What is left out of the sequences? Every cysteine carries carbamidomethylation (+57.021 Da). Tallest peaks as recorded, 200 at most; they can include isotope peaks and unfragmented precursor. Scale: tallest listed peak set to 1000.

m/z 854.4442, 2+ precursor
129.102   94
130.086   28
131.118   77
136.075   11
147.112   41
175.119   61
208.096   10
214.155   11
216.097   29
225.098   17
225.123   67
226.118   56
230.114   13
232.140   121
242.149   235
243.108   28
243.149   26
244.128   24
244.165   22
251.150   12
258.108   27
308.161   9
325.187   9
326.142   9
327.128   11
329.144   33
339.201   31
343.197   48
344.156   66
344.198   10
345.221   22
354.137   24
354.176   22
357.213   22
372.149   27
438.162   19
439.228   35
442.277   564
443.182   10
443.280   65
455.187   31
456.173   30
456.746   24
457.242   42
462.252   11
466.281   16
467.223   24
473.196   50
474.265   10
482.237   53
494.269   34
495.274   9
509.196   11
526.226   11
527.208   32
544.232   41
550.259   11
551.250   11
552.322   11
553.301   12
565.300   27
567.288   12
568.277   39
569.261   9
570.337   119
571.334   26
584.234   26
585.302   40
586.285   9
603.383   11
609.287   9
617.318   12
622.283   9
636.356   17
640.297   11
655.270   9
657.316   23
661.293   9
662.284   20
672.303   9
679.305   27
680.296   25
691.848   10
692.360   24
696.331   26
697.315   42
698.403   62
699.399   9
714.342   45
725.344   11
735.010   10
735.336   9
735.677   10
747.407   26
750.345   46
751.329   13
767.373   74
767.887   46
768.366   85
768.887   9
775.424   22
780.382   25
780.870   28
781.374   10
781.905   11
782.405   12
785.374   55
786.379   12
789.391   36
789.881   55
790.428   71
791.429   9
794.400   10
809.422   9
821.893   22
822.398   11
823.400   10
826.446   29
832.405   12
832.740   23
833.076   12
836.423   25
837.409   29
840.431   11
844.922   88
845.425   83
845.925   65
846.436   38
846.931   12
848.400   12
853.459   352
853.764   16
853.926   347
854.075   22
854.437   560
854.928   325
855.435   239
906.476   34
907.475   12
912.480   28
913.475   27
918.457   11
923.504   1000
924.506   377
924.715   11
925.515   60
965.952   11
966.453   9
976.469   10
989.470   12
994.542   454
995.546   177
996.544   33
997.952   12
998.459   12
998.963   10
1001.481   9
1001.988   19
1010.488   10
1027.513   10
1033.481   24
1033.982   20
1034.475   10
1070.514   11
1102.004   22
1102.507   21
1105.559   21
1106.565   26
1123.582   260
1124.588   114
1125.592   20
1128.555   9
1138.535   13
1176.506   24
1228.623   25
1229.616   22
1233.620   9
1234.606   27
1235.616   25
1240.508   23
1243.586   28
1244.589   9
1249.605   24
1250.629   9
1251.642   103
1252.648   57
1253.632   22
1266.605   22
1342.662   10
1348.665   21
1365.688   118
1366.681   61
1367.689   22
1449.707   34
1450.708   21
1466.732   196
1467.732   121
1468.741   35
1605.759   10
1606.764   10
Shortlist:
1. LQTNQEAPQQQPLGR, 0.99
Molecular formula: C71H118N24O25 | Mass error: +2.3 ppm | Bond coverage: 13 of 14 | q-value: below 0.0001 | Precursor neutral mass: 1706.874 Da
Peak assignments: y1 at 175.12 | a2 at 214.16 | int TN at 216.10 | b2-NH3 at 225.12 | int PQ at 226.12 | int QT at 230.11 | y2 at 232.14 | b2 at 242.15 | int NQ at 243.11 | int QE at 258.11 | b3-H2O at 325.19 | int QEA at 329.14 | int QPL at 339.20 | b3 at 343.20 | int QTN at 344.16 | b3 13C at 344.20 | y3 at 345.22 | int PQQ at 354.18 | int NQE at 372.15 | b4-H2O at 439.23 | y4 at 442.28 | y4 13C at 443.28 | b4 at 457.24 | y8++ at 462.25 | int TNQE at 473.20 | int PQQQ at 482.24 | b5-H2O at 567.29 | b5-NH3 at 568.28 | y5 at 570.34 | b5 at 585.30 | y11-H2O++ at 617.32 | b6-H2O at 696.33 | b6-NH3 at 697.32 | b6 at 714.34 | b7-H2O at 767.37 | b7 at 785.37 | b7 13C at 786.38 | y14-NH3++ at 789.39 | y7-NH3 at 809.42 | y7 at 826.45 | prec++ at 854.44 | y8-NH3 at 906.48 | y8-NH3 13C at 907.48 | y8 at 923.50 | y8 13C at 924.51 | y8 13C2 at 925.52 | y9 at 994.54 | y9 13C at 995.55 | y9 13C2 at 996.54 | b9 at 1010.49 | y10-NH3 at 1106.57 | y10 at 1123.58 | y10 13C at 1124.59 | y10 13C2 at 1125.59 | y11-H2O at 1233.62 | y11-NH3 at 1234.61 | y11-NH3 13C at 1235.62 | y11 at 1251.64 | y11 13C at 1252.65 | b11 at 1266.61 | y12-NH3 at 1348.67 | y12 at 1365.69 | y12 13C at 1366.68 | y12 13C2 at 1367.69 | y13-NH3 at 1449.71 | y13-NH3 13C at 1450.71 | y13 at 1466.73 | y13 13C at 1467.73 | y13 13C2 at 1468.74

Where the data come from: Sample source (organism): Nasonia vitripennis. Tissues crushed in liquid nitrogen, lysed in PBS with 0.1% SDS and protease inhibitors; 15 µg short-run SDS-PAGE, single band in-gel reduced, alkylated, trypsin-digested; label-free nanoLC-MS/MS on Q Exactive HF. The peptides result from digestion with trypsin. What were the spectra measured on? Q Exactive HF.